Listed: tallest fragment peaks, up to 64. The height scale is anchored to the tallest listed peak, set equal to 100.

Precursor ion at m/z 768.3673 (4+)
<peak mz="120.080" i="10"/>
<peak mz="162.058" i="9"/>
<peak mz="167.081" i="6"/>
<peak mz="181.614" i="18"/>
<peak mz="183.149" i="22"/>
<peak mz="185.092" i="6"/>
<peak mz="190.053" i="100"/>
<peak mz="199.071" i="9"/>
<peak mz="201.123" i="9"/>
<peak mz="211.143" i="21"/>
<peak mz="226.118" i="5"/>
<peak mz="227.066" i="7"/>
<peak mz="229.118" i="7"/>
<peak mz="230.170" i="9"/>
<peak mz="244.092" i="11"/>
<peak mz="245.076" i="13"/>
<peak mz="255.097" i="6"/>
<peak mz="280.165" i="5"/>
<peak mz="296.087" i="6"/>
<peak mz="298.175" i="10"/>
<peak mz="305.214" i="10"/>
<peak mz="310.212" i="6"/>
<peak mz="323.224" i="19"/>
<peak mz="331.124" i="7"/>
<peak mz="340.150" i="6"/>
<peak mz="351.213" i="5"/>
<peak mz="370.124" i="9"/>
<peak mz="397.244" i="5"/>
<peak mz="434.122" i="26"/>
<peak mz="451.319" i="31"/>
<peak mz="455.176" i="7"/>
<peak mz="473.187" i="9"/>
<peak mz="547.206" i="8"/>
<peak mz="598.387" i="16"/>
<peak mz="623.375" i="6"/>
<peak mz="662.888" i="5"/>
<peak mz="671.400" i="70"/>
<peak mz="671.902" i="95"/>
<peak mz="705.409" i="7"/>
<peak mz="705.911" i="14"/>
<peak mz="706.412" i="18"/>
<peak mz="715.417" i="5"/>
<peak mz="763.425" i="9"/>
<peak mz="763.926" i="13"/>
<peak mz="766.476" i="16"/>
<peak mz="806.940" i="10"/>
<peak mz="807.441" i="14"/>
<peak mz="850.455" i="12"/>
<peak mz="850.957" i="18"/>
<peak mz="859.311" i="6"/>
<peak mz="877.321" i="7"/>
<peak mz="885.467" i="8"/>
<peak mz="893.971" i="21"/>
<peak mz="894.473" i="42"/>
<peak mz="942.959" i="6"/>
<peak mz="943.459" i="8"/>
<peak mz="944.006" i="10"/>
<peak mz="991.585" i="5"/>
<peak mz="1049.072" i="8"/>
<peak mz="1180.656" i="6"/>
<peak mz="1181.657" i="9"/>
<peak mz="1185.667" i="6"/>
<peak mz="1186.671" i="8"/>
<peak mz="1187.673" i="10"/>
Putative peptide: [Acetyl]-M[Oxidation]EDLDQSPLVSSSDS[Phospho]PPRPQPAFK[TMTpro]
Estimated confidence: 0.99
Elemental formula: C123[13C]7H206N31[15N]2O48PS
Source protein: Reticulon-4 (RTN4, Q9NQC3)
Position in protein: 1-24
Protein's organism: Homo sapiens
Observed mass: 3069.440 Da
Residues the ladder does not order: E2-D3, D5-S7, P8-V10, S11-S15, P16-R18, P19-Q20, P21-A22
Fragment matches:
451.32  y1
598.39  y2
766.48  y4
991.59  y6
671.40  y9^2
942.96  y14^2
190.05  b1
434.12  b3
547.21  b4
877.32  b7
662.89  y9-17^2
705.91  y10-98^2
763.43  y11-98^2
806.94  y12-98^2
850.46  y13-98^2
893.97  y14-98^2
255.10  b2-64
370.12  b3-64
859.31  b7-18
162.06  a1
167.08  internal-SP-18
183.15  internal-PL-28
185.09  internal-SP
201.12  internal-DL-28
211.14  internal-PL
226.12  internal-PQ
227.07  internal-ED-18
229.12  internal-DL
244.09  internal-DQ
245.08  internal-ED
280.17  internal-SPL-18
298.18  internal-SPL
310.21  internal-PLV
331.12  internal-DQS
351.21  internal-PPR
397.24  internal-SPLV
473.19  internal-EDLD
120.08  imm(F)
305.21  intact tag
671.90  y9^2+i
706.41  y10-98^2+i
763.93  y11-98^2+i
807.44  y12-98^2+i
850.96  y13-98^2+i
894.47  y14-98^2+i
943.46  y14^2+i

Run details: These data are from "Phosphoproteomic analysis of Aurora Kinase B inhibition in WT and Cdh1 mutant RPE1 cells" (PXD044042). Sampled organism(s): Homo sapiens. Recorded for this sample: strain: RPE1; material: cells; tmt mix: wild type and Cdh1 mutant, barasertib and untreated. Cleavage enzyme: trypsin. These are HCD spectra acquired on Orbitrap Eclipse.